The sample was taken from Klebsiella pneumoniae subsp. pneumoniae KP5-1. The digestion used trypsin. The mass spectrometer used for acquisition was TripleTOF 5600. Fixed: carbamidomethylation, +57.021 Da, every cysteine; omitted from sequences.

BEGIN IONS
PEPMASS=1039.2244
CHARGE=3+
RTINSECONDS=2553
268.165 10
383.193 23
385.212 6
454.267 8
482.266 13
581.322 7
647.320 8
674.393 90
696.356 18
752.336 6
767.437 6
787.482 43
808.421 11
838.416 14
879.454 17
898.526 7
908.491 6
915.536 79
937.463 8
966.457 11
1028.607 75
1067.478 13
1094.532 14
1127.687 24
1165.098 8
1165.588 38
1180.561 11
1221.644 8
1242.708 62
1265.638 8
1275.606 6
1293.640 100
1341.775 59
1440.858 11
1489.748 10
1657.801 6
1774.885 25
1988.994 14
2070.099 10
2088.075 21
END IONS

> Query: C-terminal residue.
Arginine (R)

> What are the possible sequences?
IITDVHEASQAQPVADVVDVIQLPAFLAR
Estimated confidence: almost certain, 99%
Close rivals: none in contention

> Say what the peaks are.
mz,ion
268.165,internal PVA
383.193,internal PVAD
385.212,internal VADV
581.322,internal PVADVV
647.320,b12^2+
674.393,y6
787.482,y7
808.421,b7
838.416,b16^2+
879.454,b8
898.526,y8-NH3
915.536,y8
937.463,b18^2+
1028.607,y9
1094.532,b10
1127.687,y10
1165.098,b22^2+
1165.588,b11
1221.644,b23^2+
1242.708,y11
1265.638,a12
1275.606,b12-H2O
1293.640,b12
1341.775,y12
1440.858,y13
1489.748,b14
1657.801,b16-H2O
1774.885,b17
1988.994,b19
2088.075,b20

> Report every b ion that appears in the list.
b7, b8, b10, b11, b12, b14, b16, b17, b18, b19, b20, b22 and b23.

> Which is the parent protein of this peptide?
2-dehydro-3-deoxyphosphooctonate aldolase (kdsA, A6TAN5), residues 92 to 120.